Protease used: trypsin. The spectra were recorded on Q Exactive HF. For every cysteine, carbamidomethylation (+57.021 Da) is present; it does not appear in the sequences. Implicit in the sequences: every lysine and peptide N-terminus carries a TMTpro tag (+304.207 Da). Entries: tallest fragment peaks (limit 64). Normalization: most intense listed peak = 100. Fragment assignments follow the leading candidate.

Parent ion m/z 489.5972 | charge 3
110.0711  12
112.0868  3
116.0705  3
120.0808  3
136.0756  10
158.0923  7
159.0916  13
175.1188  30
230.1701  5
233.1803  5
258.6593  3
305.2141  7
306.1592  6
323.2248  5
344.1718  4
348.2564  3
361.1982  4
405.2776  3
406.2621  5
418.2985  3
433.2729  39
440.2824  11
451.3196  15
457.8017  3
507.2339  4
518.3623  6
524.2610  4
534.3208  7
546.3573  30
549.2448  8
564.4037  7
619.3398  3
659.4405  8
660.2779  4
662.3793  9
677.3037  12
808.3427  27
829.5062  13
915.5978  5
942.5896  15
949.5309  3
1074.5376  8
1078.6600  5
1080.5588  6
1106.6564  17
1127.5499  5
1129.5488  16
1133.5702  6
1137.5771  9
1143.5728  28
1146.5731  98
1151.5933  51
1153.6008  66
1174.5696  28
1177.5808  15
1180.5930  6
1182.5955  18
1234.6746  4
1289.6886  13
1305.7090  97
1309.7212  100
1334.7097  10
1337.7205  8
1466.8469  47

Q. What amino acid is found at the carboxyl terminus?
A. Arginine (R).

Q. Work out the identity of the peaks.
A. {"175.12": "y1", "306.16": "y2", "549.24": "y4", "677.30": "y5", "808.34": "y6", "433.27": "b1", "546.36": "b2", "659.44": "b3", "158.09": "y1-NH3", "660.28": "y5-NH3", "405.28": "a1", "518.36": "a2", "112.09": "imm R-NH3", "305.21": "tag ion"}

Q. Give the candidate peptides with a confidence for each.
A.
  QLIMQNEMR, very strong, 99%

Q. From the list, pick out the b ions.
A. b1, b2 and b3.

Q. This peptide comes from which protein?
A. Plasminogen receptor (KT) (Plgrkt, D4ACN8), residues 31 to 39.

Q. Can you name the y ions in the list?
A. y1, y2, y4, y5 and y6.

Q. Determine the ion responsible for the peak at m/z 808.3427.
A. Ion: y6. m/z: 808.3427. Corresponds to the last 6 residues (MQNEMR), charge 1+.